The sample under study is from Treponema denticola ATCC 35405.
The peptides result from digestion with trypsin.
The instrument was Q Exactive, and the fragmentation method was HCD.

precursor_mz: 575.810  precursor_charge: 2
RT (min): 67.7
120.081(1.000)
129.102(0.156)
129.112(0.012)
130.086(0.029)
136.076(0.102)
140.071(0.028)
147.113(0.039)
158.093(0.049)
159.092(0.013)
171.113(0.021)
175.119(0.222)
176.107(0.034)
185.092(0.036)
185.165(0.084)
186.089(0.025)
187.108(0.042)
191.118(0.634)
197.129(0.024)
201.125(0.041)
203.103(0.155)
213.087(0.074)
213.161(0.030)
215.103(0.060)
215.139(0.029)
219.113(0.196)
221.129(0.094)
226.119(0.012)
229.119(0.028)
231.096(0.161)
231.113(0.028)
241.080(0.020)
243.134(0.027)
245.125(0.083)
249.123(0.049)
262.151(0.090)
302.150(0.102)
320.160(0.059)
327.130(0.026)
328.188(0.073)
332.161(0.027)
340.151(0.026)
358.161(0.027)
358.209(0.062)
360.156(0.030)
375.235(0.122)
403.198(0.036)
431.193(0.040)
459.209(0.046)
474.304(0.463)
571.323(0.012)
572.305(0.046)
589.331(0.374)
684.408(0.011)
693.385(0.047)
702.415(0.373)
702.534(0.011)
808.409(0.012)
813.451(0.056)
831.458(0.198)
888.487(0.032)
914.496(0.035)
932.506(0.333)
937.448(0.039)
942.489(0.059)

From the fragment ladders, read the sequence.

The precursor is at m/z 575.810, its charge is 2+, and its neutral mass is 1149.605 Da.

y ladder, starting at 19.018 for water plus a proton, read from the C-terminus:
y1 175.119: +156.101 = R
y2 262.151: +87.032 = S
y3 375.235: +113.084 = L/I
y4 474.304: +99.069 = V
y5 589.331: +115.027 = D
y6 702.415: +113.084 = L/I
y7 831.458: +129.043 = E
y8 932.506: +101.048 = T
Intact peptide (MH+) less the final y ion: 218.11 = perhaps A + F (order unknown)

b series, read from the N-terminus, starting from a proton (1.007):
b2 219.113: +218.106 = perhaps A + F (order unknown)
b3 320.160: +101.047 = T

Putting the steps together: [218.106 Da]TELDVLSR. This is not a full sequence. Mass does not tell L from I, so L stands for either.

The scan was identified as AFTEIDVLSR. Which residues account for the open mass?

218.106 = AF (calculated 218.106)
Calculated mass 1149.603 Da; observed 1149.605 Da.

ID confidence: 99%
Fragment assignments: 120.08 -> immonium F, 158.09 -> y1-NH3, 175.12 -> y1, 185.17 -> VL-CO internal, 187.11 -> DV-CO internal, 191.12 -> a2, 201.13 -> LS internal, 203.10 -> TE-CO internal, 213.09 -> TE-H2O internal, 213.16 -> VL internal, 215.10 -> DV internal, 215.14 -> EI-CO internal, 219.11 -> b2, 221.13 -> FT-CO internal, 229.12 -> ID internal, 231.10 -> TE internal, 231.11 -> FT-H2O internal, 243.13 -> EI internal, 245.13 -> y2-NH3, 249.12 -> FT internal, 262.15 -> y2, 302.15 -> b3-H2O, 320.16 -> b3, 328.19 -> IDV internal, 340.15 -> EID-H2O internal, 358.16 -> EID internal, 358.21 -> y3-NH3, 375.24 -> y3, 431.19 -> b4-H2O, 459.21 -> TEID internal, 474.30 -> y4, 571.32 -> y5-H2O, 572.31 -> y5-NH3, 589.33 -> y5, 684.41 -> y6-H2O, 702.42 -> y6, 813.45 -> y7-H2O, 831.46 -> y7, 914.50 -> y8-H2O, 932.51 -> y8